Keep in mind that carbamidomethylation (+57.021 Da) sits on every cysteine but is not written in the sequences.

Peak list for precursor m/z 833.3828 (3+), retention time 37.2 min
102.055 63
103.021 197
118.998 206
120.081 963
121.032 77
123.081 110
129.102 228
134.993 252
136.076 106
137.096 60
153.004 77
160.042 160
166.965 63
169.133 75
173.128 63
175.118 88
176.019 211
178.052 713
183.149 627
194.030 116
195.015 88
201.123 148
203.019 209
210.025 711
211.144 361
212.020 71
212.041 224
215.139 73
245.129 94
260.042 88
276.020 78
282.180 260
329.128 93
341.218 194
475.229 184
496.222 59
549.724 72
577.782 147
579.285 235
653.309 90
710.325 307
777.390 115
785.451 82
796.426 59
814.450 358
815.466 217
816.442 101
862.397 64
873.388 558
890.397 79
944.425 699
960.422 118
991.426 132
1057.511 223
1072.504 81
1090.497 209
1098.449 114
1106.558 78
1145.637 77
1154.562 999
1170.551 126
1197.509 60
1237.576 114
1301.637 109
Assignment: LSCKDFDSEVFP(+15.99)IAYMSW(+31.99)VR - uncertain, 40%
Measured neutral mass: 2497.127 Da
Peaks accounted for: 102.055: imm. E; 120.081: imm. F; 136.076: imm. Y; 173.128: a2; 175.118: y1; 201.123: b2; 245.129: b4++; 475.229: y3-NH3; 579.285: y4; 710.325: y5; 873.388: y6; 944.425: y7; 960.422: b16++; 1057.511: y8; 1170.551: y9

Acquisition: The sample material stems from Mus musculus. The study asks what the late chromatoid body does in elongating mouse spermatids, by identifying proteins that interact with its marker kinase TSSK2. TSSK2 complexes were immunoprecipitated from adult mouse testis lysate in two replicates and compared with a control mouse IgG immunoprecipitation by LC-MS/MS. The sample: strain: C57BL/6; material: testis lysate; treatment: anti-TSSK2 immunoprecipitation; extract: co-immunoprecipitation on Protein G beads. Enzyme used for proteolysis: trypsin. The instrument in this experiment was Q Exactive HF; ions were fragmented by HCD.